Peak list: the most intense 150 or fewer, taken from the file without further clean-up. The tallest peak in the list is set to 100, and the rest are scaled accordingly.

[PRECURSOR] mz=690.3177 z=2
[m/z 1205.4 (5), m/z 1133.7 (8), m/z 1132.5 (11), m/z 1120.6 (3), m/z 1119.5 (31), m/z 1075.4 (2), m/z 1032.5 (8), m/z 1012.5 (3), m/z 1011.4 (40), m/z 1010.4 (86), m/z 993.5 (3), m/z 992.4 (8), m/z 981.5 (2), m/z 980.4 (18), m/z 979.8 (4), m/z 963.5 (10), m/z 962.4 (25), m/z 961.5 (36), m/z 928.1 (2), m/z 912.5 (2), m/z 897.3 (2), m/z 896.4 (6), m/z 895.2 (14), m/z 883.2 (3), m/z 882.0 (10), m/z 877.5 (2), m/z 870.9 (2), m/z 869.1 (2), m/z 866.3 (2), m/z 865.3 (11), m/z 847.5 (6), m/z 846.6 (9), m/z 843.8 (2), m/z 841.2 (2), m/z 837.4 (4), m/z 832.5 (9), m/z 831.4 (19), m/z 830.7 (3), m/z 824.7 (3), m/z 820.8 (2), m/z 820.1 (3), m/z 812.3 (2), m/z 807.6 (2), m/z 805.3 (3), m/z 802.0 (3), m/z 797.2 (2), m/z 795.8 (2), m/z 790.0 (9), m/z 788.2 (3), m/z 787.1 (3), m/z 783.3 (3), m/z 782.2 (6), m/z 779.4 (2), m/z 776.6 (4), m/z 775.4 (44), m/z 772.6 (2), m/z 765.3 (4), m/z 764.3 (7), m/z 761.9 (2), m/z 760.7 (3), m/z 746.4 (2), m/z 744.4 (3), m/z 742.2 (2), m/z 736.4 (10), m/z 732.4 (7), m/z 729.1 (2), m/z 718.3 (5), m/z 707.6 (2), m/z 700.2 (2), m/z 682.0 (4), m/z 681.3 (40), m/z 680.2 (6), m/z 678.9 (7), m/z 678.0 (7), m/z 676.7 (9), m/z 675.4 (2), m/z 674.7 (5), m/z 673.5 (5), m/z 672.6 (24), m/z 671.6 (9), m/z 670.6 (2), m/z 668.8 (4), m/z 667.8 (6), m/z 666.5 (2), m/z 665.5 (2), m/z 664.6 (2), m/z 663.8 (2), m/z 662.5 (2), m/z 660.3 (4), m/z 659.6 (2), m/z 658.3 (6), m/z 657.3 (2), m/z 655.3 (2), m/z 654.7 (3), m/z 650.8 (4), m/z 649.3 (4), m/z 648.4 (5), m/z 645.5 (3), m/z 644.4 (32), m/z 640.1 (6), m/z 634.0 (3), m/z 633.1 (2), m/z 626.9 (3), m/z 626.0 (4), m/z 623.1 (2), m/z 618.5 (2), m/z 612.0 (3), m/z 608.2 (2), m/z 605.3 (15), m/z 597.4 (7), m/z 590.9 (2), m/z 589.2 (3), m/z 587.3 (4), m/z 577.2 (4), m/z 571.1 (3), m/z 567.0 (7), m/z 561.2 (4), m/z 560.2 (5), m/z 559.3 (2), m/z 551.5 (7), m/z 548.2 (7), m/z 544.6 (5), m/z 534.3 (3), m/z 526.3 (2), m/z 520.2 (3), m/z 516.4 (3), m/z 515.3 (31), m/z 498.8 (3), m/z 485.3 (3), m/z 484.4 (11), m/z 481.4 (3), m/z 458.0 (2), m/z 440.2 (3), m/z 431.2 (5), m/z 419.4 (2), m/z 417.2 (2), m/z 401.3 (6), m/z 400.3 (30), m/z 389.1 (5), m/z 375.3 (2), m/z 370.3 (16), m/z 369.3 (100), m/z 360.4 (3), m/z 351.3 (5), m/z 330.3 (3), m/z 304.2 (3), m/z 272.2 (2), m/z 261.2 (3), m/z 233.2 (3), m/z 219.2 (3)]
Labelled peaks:
400.3,y3
515.3,y4
644.4,y5
775.4,y6
961.5,y7
1032.5,y8
1119.5,y9
261.2,b2
605.3,b5
736.4,b6
865.3,b7
980.4,b8
330.3,b3-H2O
587.3,b5-H2O
718.3,b6-H2O
233.2,a2
681.3,parent-H2O++
516.4,y4 M+1
645.5,y5 M+1
776.6,y6 M+1
866.3,b7 M+1
981.5,b8 M+1
1120.6,y9 M+1
Candidates:
#1 LFSAWMEDPQR [0.90]
PTMs: none
Chemical formula: C62H90N16O18S
Theoretical neutral mass: 1378.6340 Da
Protein: Aminopeptidase N (A0A8W8MFB7)
Position in protein: 815-825
Species: Magallana gigas
Neutral mass: 1378.621 Da

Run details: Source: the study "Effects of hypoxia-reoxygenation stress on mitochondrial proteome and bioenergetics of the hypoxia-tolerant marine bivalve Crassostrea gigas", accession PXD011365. The specimen is from Magallana gigas. Recorded for this sample: material: gill mitochondria. The peptides come from proteins digested with trypsin. Fragmentation: CID. Fragment m/z values are accurate only to about 0.5.